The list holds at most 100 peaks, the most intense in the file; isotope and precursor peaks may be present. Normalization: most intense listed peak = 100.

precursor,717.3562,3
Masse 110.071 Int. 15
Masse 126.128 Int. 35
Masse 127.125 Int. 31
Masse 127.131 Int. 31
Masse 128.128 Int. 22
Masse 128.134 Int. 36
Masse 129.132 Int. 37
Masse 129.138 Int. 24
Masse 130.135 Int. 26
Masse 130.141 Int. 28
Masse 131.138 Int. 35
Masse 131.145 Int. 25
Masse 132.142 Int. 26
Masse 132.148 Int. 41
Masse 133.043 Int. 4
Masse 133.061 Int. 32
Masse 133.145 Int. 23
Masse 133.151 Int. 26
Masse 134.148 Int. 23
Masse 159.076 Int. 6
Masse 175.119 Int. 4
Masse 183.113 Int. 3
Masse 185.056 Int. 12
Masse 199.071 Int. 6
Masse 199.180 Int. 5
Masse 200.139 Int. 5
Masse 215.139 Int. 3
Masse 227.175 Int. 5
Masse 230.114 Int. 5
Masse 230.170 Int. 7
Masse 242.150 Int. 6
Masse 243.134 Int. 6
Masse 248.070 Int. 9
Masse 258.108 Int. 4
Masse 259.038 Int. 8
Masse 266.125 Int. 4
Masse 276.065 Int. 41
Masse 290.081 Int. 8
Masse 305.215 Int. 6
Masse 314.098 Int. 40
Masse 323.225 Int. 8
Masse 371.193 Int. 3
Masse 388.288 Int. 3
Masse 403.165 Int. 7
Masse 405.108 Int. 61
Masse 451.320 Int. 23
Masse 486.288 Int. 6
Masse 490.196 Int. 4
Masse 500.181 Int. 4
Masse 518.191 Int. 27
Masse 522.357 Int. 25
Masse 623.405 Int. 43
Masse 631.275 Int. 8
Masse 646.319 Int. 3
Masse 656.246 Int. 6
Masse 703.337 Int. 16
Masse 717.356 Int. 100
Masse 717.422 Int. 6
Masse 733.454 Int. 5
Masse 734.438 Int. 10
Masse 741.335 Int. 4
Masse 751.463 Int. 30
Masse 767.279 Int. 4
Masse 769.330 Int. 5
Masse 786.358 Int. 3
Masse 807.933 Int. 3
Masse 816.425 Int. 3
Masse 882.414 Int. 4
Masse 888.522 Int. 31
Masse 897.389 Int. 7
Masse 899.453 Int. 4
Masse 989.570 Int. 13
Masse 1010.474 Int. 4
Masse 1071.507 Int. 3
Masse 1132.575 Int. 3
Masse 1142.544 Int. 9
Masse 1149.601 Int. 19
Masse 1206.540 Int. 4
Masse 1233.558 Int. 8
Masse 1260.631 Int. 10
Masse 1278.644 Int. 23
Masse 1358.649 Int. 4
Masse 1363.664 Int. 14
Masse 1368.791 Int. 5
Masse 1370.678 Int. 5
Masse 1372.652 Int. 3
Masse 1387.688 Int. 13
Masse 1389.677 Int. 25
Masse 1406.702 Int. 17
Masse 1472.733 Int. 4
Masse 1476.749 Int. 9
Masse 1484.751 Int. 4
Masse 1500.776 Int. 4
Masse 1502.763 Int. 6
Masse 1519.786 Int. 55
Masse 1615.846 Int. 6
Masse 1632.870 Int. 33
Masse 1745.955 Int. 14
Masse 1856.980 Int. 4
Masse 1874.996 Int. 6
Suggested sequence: DC[Carbamidomethyl]ELLLQEC[Carbamidomethyl]THQTAK[TMTpro] - 99%
Cleavages seen: 13 of 14
From protein: SEC14-like 2 (S. cerevisiae) (Sec14l2, Q5EBD0)
Protein's organism: Rattus norvegicus
Precursor neutral mass: 2149.047 Da
Peak identities: y1 at 451.320; y2 at 522.357; y3 at 623.405; y4 at 751.463; y5 at 888.522; y6 at 989.570; y7 at 1149.601; y8 at 1278.644; y9 at 1406.702; y10 at 1519.786; y11 at 1632.870; y12 at 1745.955; y13 at 1874.996; b2 at 276.065; b3 at 405.108; b4 at 518.191; b5 at 631.275; y4-H2O at 733.454; y4-NH3 at 734.438; y6-H2O^2+ at 486.288; y7-NH3 at 1132.575; y8-H2O at 1260.631; y9-NH3 at 1389.677; y10-NH3 at 1502.763; y11-NH3 at 1615.846; y11-H2O^2+ at 807.933; y13-H2O at 1856.980; b4-H2O at 500.181; a2 at 248.070; a4 at 490.196; precursor^3+ at 717.356; internal LL-CO at 199.180; internal EL-CO at 215.139; internal LL at 227.175; internal QT at 230.114; internal LQ at 242.150; internal EL at 243.134; internal QE at 258.108; internal HQ at 266.125; internal C[Carbamidomethyl]E at 290.081; internal LQE at 371.193; internal C[Carbamidomethyl]EL at 403.165; immonium H at 110.071; immonium C(cam) at 133.043; whole tag at 305.215; reporter ion at 126.128; reporter ion at 127.125; reporter ion at 127.131; reporter ion at 128.128; reporter ion at 128.134; reporter ion at 129.132; reporter ion at 129.138; reporter ion at 130.135; reporter ion at 130.141; reporter ion at 131.138; reporter ion at 131.145; reporter ion at 132.142; reporter ion at 132.148; reporter ion at 133.145; reporter ion at 133.151; reporter ion at 134.148

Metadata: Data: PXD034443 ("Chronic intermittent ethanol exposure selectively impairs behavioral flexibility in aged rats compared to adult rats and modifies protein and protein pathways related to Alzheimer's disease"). Taxon: Rattus norvegicus. The sample: material: hippocampus; time: young adult (8 weeks old at start); tmt mix: ethanol gavage and water gavage rats; fraction: 9. The protein sample was treated with trypsin for digestion. Instrument = Q Exactive HF.